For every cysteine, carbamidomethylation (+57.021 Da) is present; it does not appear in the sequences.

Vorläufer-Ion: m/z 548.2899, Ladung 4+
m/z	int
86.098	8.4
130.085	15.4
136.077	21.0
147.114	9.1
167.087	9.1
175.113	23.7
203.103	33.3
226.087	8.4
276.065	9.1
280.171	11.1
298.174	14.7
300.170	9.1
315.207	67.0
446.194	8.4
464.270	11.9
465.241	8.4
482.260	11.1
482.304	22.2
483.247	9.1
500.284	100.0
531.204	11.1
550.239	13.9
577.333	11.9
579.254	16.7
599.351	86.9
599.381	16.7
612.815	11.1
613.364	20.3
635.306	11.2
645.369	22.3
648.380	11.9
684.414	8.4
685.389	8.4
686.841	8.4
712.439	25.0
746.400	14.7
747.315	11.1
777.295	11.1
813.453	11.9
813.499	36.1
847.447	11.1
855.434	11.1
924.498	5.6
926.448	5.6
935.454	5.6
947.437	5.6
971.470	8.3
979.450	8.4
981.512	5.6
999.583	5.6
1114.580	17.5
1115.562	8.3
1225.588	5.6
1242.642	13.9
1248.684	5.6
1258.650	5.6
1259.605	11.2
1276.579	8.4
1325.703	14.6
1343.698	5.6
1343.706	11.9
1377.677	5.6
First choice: TTPSIIAYTQDGETLVGQPAK
Confidence in the match: very strong, 99%
Modified residues: none
Theoretical neutral mass: 2189.1216 Da
Intensity explained: 64%
Bond coverage: 11 of 20
Protein's organism: Escherichia coli
Labelled peaks: 86.10 L/I immonium | 130.09 y1-NH3 | 136.08 Y immonium | 147.11 y1 | 175.11 a2 | 203.10 b2 | 298.17 y3-NH3 | 315.21 y3 | 482.26 b5-H2O | 482.30 internal PSIIA | 483.25 y5-NH3 | 500.28 y5 | 599.35 y6 | 612.82 y12-H2O^2 | 613.36 b6 | 645.37 internal PSIIAY | 712.44 y7 | 813.50 y8 | 847.45 b8 | 924.50 y9-H2O | 1114.58 y11 | 1225.59 y12-NH3 | 1242.64 y12 | 1325.70 y13-H2O | 1343.70 y13 | 1377.68 b13

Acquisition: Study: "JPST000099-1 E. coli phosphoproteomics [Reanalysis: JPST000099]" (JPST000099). The sample analysed here came from Escherichia coli. Conditions of this sample: extract: phosphopeptide enrichment. The proteins had been digested by trypsin. Recorded on TripleTOF 5600.